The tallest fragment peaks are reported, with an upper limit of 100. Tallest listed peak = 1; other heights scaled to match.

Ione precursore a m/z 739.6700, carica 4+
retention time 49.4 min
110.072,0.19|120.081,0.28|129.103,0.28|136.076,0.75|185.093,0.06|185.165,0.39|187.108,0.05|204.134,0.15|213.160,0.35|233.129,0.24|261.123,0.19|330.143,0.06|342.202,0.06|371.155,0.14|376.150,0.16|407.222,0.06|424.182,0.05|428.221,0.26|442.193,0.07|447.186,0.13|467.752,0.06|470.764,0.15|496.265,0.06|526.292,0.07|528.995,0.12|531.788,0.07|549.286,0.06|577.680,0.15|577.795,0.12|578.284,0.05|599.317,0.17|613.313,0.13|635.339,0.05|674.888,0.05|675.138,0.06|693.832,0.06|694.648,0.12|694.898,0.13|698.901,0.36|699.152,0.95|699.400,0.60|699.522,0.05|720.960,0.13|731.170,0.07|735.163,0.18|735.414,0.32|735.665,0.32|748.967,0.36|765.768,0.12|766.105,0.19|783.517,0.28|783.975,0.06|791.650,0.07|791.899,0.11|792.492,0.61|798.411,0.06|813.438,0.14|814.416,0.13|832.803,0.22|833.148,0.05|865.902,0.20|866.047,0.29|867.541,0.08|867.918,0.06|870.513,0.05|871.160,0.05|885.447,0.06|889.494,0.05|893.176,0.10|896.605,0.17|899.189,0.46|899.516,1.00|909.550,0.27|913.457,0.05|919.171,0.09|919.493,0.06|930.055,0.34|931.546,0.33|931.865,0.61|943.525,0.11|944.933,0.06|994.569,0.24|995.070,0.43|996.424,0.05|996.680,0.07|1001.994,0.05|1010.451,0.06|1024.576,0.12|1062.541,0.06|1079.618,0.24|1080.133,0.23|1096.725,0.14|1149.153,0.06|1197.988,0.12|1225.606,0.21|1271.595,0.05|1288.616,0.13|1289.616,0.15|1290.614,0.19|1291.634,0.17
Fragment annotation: imm. H at 110.072, imm. F at 120.081, y1-H2O at 129.103, imm. Y at 136.076, y2-NH3 at 187.108, y2 at 204.134, a2 at 233.129, b2 at 261.123, b3-H2O at 330.143, b8 2+ at 428.221, b10 2+ at 549.286, y17 3+ at 577.680, b11 2+ at 577.795, b12 2+ at 613.313, y28 4+ at 698.901, y28 4+ iso1 at 699.152, y28 4+ iso2 at 699.400, p-H2O 4+ at 735.163, p-NH3 4+ at 735.414, p-NH3 4+ iso1 at 735.665, y15 2+ at 748.967, y23 3+ at 765.768, y23 3+ iso1 at 766.105, y7 at 783.517, y16-NH3 2+ at 783.975, y16 2+ at 792.492, b7 at 798.411, y8 at 896.605, y27 3+ at 899.189, y27 3+ iso1 at 899.516, y19 2+ at 930.055, y20 2+ at 994.569, y20 2+ iso1 at 995.070, y22 2+ at 1079.618, y10 at 1096.725, b12 at 1225.606
Sequence: YPSLSLHGIEGAFSGSGAKTVIPRKVVGK - high
Calculated monoisotopic mass: 2954.6342 Da; Precursor mass error: +5.7 ppm; Bond coverage: 15 of 28; Organism: Homo sapiens; Order not fixed by the main ion series: S3-L6, G15-K19, T20-V21, P23-V27, G28-K29

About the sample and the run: The sample derives from Homo sapiens. The protease used was trypsin. The data were collected using HCD fragmentation.